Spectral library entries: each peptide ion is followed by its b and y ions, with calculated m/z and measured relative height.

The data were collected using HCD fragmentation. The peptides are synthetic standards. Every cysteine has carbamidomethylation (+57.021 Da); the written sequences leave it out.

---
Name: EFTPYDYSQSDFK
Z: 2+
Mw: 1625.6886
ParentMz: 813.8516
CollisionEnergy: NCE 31
peaks:
  1249.537: 100  # y10
  989.421: 81  # y8
  277.118: 71  # b2
  1152.484: 57  # y9
  625.272: 53  # y10++
  294.181: 49  # y2
  874.394: 48  # y7
  711.331: 43  # y6
  147.113: 25  # y1
  496.240: 18  # y4
  624.299: 14  # y5
  675.796: 14  # y11++
  409.208: 13  # y3
  378.166: 11  # b3
  1350.585: 8  # y11
  638.282: 1  # b5

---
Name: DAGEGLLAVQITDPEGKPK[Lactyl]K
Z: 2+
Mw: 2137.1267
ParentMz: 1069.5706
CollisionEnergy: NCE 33
peaks:
  855.493: 100  # y7
  444.282: 61  # y3
  1482.816: 32  # y13
  543.241: 27  # b6
  1411.779: 26  # y12
  1312.711: 25  # y11
  1071.568: 22  # y9
  727.362: 21  # b8
  1184.652: 19  # y10
  244.093: 17  # b3
  656.325: 17  # b7
  629.398: 17  # y5
  430.157: 14  # b5
  1595.900: 13  # y14
  970.520: 12  # y8
  187.071: 11  # b2
  826.430: 9  # b9
  347.229: 6  # y2
  572.377: 5  # y4
  954.489: 4  # b10
  373.135: 4  # b4
  147.113: 4  # y1
  798.454: 4  # y14++
  656.859: 3  # y11++
  1766.006: 2  # y16
  758.441: 2  # y6

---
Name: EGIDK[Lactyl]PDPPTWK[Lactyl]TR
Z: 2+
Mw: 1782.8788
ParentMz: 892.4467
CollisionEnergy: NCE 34
peaks:
  957.515: 100  # y7
  1169.595: 20  # y9
  479.261: 9  # y7++
  175.119: 5  # y1
  860.462: 5  # y6
  187.071: 3  # b2
  415.182: 3  # b4
  615.298: 3  # b5
  414.193: 2  # b7++
  1072.542: 2  # y8
  476.283: 2  # y3
  300.155: 2  # b3
  276.167: 2  # y2
  662.362: 2  # y4
  763.410: 1  # y5
  1484.738: 1  # y11
  1369.711: 1  # y10
  585.301: 1  # y9++
  685.359: 1  # y10++

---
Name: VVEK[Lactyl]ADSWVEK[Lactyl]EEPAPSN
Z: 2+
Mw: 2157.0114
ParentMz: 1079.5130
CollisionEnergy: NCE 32
peaks:
  317.146: 100  # y3
  485.235: 42  # y5
  220.093: 10  # y2
  388.183: 8  # y4
  987.478: 5  # b8
  614.278: 4  # y6
  133.061: 4  # y1
  528.303: 4  # b4
  943.437: 3  # y8
  1086.547: 3  # b9
  801.399: 3  # b7
  1072.479: 2  # y9
  714.367: 2  # b6
  1215.589: 2  # b10
  328.187: 2  # b3
  199.144: 2  # b2
  599.340: 2  # b5
  772.878: 1  # b12++
  743.321: 1  # y7
  586.278: 1  # y10++
  837.399: 1  # b13++

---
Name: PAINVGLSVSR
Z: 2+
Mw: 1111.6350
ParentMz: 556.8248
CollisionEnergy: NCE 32
peaks:
  169.097: 100  # b2
  175.119: 57  # y1
  618.357: 57  # y6
  944.552: 54  # y9
  831.468: 52  # y8
  717.425: 29  # y7
  262.151: 27  # y2
  282.181: 26  # b3
  1015.589: 19  # y10
  361.219: 18  # y3
  495.293: 15  # b5
  396.224: 10  # b4
  561.336: 6  # y5
  508.298: 6  # y10++
  416.238: 5  # y8++
  448.251: 5  # y4
  752.430: 4  # b8
  552.314: 2  # b6
  665.398: 1  # b7

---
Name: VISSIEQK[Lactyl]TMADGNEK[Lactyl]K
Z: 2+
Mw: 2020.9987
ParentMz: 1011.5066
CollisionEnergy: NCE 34
peaks:
  1065.488: 100  # y9
  647.336: 94  # y5
  213.160: 79  # b2
  347.229: 76  # y2
  833.400: 69  # y7
  762.363: 55  # y6
  964.440: 54  # y8
  1265.604: 48  # y10
  1522.705: 38  # y12
  387.224: 22  # b4
  300.192: 21  # b3
  1393.663: 19  # y11
  476.271: 17  # y3
  147.113: 14  # y1
  1809.854: 13  # y15
  590.314: 11  # y4
  500.308: 7  # b5
  957.525: 5  # b8
  757.409: 5  # b7
  688.342: 5  # b12++
  1635.789: 5  # y13
  1722.821: 4  # y14
  629.350: 4  # b6
  633.306: 3  # y10++

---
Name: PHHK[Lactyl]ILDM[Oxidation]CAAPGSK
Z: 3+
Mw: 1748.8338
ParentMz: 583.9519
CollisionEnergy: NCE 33
peaks:
  388.219: 100  # y4
  457.248: 38  # b7++
  572.294: 37  # b4
  459.256: 30  # y5
  685.378: 28  # b5
  530.293: 27  # y6
  343.193: 25  # b5++
  286.651: 18  # b4++
  235.119: 16  # b2
  913.489: 11  # b7
  530.766: 11  # b8++
  372.178: 10  # b3
  147.113: 10  # y1
  399.735: 9  # b6++
  234.145: 9  # y2
  798.462: 8  # b6
  291.166: 6  # y3
  1060.524: 5  # b8